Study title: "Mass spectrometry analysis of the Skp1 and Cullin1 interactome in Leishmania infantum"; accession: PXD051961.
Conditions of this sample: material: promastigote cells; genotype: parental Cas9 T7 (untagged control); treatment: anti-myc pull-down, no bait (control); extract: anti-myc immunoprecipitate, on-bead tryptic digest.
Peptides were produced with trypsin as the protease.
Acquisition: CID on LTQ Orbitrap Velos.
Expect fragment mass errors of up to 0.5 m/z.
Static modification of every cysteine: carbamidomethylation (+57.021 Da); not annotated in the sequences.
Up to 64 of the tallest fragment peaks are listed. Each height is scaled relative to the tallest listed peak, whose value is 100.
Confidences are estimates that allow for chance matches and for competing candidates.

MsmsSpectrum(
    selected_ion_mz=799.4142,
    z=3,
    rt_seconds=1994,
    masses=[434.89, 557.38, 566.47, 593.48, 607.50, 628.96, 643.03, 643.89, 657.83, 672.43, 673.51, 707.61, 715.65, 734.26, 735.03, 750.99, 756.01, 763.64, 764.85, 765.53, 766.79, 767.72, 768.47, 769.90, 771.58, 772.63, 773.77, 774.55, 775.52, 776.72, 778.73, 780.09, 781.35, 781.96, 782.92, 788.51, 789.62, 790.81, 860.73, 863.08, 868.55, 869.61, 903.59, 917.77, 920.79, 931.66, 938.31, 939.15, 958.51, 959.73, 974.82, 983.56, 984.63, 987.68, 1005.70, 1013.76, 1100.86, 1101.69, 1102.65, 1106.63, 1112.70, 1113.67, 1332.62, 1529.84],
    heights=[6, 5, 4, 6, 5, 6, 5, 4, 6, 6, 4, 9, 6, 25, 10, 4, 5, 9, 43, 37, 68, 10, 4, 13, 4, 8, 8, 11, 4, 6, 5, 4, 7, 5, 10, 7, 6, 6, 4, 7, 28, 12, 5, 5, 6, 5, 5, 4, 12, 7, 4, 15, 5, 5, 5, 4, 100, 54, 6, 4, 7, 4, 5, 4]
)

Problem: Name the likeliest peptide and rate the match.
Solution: VPPEVGVHDPWAEDPVDVAVIR
Estimated probability: 99%

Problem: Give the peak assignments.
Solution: 1100.86 is y20^2+, 766.79 is y21^3+, 764.85 is b14^2+, 868.55 is y8, 734.26 is y13^2+ or y20^3+, 983.56 is y9, 869.61 is y8 M+1, 707.61 is b13^2+, 1112.70 is y10, 863.08 is b16^2+, 434.89 is y8^2+, 672.43 is y6, 643.03 is b12^2+, 607.50 is b11^2+, 1005.70 is b19^2+, 984.63 is y9 M+1, 557.38 is y5, 987.68 is y18^2+, 1113.67 is y10 M+1, 771.58 is y7

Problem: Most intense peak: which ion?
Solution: That's y20^2+ at m/z 1100.86, in other words the last 20 residues (PEVGVHDPWAEDPVDVAVIR), charge 2+.

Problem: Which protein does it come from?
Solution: Glutaminyl_cyclase_-_putative (LINF_050014700, A0A6L0WHU8), residues 97 to 118.

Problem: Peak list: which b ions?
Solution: b11, b12, b13, b14, b16 and b19.